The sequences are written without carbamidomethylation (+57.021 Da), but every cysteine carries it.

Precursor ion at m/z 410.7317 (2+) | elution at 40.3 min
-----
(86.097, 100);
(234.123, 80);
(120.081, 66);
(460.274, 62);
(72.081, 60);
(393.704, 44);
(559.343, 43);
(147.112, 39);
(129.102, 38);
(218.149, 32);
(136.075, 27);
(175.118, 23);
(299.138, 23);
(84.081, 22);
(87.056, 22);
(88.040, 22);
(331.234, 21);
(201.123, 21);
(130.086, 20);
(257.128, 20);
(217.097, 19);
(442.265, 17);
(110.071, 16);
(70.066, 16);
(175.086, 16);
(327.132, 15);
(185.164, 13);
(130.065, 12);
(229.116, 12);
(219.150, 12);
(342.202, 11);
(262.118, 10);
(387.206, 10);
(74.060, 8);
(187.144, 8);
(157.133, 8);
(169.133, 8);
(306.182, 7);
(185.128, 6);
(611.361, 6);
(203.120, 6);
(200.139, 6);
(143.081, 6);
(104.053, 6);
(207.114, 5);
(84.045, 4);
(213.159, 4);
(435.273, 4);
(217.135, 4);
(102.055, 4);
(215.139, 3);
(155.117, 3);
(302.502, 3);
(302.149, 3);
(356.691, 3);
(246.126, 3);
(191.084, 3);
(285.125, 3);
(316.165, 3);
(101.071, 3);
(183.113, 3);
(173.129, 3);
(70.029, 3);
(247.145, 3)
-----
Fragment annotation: {"y1 +K": 147.11, "y2 +A": 218.15, "y3 +L": 331.23, "y4 +E": 460.27, "y5 +V": 559.34, "b2 +NF": 262.12, "y1-H2O": 129.10, "y1-NH3": 130.09, "y2-H2O": 200.14, "y2-NH3": 201.12, "y4-H2O": 442.27, "a1": 87.06, "a2": 234.12, "internal LA-CO": 157.13, "internal LA": 185.13, "internal FV-CO": 219.15, "internal VE": 229.12, "internal FV": 247.15, "internal VEL": 342.20, "imm V": 72.08, "imm E-H2O": 84.05, "imm K-NH3": 84.08, "imm L/I": 86.10, "imm E": 102.06, "imm F": 120.08}
Sequence: NFVELAK (99%)
Chemical formula: C38H61N9O11; Calculated monoisotopic mass: 819.4491 Da; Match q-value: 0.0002; Source protein: Peptidyl-prolyl cis-trans isomerase (A0A7M7GIP1); Position in protein: 63-69; Taxon: Nasonia vitripennis; Precursor neutral mass: 819.449 Da; Stretches of unproven order: N1-F2

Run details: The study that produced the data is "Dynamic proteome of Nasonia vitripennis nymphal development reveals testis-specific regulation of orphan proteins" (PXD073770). Biological source: Nasonia vitripennis. Digested with trypsin. Instrument for these spectra: Q Exactive HF.